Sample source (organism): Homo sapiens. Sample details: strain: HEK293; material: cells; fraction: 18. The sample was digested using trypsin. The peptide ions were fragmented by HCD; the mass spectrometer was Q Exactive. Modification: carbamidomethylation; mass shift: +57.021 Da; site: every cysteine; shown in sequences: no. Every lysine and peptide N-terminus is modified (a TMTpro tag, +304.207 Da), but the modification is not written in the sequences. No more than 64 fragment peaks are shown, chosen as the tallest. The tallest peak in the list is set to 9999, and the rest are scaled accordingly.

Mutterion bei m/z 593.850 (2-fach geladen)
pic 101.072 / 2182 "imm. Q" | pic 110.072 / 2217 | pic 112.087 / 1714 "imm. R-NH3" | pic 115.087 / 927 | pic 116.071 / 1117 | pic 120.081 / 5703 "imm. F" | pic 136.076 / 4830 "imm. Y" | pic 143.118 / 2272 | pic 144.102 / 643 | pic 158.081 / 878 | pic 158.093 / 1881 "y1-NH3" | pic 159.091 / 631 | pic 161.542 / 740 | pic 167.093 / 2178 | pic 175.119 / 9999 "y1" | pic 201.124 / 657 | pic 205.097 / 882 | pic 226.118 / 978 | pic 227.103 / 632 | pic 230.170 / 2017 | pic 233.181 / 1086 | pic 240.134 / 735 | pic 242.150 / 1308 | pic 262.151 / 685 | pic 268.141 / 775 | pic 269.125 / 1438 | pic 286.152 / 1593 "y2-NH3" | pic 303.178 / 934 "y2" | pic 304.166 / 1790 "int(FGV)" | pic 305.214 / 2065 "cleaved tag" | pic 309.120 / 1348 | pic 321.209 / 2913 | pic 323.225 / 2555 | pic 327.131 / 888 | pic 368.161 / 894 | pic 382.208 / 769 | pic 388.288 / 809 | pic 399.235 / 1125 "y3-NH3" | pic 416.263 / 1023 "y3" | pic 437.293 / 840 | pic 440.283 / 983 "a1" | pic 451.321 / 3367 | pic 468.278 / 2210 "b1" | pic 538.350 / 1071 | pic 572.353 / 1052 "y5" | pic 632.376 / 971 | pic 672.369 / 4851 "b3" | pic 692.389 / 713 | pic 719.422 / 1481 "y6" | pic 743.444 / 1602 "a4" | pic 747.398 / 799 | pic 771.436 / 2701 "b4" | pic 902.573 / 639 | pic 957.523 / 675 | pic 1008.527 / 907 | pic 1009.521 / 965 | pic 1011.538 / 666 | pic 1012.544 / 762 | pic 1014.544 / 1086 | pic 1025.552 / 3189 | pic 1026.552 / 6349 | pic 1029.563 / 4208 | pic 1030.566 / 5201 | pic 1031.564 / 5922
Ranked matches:
1) YFGVLQR	99%
Modified residues: only the fixed ones
Calculated mass: 1185.6831 Da
Source protein: Nurim (NRM, Q8IXM6)
Location: 92-98
Organism: Homo sapiens